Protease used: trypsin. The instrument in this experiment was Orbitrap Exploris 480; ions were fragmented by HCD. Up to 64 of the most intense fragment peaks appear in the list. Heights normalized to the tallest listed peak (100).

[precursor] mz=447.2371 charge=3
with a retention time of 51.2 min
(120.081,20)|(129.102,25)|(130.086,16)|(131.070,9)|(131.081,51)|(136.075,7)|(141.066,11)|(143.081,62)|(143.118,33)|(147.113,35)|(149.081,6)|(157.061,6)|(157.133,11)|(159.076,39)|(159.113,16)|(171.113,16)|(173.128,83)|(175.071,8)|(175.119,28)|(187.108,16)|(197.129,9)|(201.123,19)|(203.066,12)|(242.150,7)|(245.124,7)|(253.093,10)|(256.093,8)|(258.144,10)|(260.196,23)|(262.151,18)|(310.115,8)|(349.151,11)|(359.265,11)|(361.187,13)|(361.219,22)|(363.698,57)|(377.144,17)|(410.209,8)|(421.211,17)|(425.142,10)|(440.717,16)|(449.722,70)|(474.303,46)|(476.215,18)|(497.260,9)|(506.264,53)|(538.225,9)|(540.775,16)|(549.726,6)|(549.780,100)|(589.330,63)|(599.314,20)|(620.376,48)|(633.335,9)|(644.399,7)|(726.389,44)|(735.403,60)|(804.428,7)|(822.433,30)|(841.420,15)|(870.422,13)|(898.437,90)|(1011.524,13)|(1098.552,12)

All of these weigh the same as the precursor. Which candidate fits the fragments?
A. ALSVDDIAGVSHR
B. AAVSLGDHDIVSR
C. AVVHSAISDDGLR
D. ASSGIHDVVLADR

B = AAVSLGDHDIVSR. Ion matches (b and y): 1 for A, 18 for B, 2 for C and 3 for D.

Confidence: high, 99%
What each peak is: b2 (143.081), internal AV-CO (143.118), internal VS-CO (159.113), internal AV (171.113), internal SL-CO (173.128), y1 (175.119), internal VS (187.108), internal SL (201.123), b3 (242.150), y2-NH3 (245.124), internal DH (253.093), internal AVS (258.144), y2 (262.151), internal GDH (310.115), y3 (361.219), y6^2 (363.698), y7^2 (421.211), internal GDHD (425.142), y8-H2O^2 (440.717), y8^2 (449.722), y4 (474.303), y9-H2O^2 (497.260), y9^2 (506.264), y10-H2O^2 (540.775), y10^2 (549.780), y5 (589.330), y11^2 (599.314), y6 (726.389), y7 (841.420), y8 (898.437), y9 (1011.524), y10 (1098.552)